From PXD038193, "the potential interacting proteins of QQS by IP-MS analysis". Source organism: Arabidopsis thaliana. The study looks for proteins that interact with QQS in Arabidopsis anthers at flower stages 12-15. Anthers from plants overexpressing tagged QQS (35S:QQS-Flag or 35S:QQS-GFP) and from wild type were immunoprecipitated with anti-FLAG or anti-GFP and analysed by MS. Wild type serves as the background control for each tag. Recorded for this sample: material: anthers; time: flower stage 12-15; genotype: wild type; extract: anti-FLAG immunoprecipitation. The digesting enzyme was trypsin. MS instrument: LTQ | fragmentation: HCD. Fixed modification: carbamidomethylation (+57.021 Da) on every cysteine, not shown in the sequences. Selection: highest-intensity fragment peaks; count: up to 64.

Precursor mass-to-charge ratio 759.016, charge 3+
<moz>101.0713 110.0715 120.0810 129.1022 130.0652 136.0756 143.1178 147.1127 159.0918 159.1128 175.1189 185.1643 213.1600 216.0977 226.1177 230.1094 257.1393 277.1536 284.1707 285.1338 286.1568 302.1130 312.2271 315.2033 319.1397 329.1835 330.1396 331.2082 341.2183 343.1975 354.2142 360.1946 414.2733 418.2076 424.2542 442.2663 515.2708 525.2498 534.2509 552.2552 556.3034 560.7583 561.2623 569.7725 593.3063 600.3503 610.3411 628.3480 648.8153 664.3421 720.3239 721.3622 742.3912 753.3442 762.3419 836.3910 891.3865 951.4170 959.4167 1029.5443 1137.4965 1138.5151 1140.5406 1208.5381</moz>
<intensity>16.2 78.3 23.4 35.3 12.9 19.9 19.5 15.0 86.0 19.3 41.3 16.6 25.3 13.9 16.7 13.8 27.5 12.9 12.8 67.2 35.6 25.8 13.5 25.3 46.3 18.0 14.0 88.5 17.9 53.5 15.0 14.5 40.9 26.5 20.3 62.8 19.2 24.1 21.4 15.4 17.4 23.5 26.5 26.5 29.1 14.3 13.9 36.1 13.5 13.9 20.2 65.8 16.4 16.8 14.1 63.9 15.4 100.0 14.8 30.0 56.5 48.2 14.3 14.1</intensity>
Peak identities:
101.07,Q immonium
110.07,H immonium
120.08,F immonium
159.09,W immonium
175.12,y1
216.10,int GSA
226.12,int PQ
257.14,a2
285.13,b2
302.11,int WD
331.21,y3
354.21,int KPQ
525.25,b11-H2O++
534.25,b11++
561.26,b12-NH3++
569.77,b12++
593.31,y5
664.34,y6
720.32,b14++
721.36,y7
753.34,parent-NH3+++
836.39,y8
951.42,y9
1137.50,y10
1208.54,y11
Potential peptides:
* HFKPQGGNGGSAWDDGAFDGVR, secure
Mods: none | Monoisotopic mass: 2274.0202 Da | Observed mass: 2274.026 Da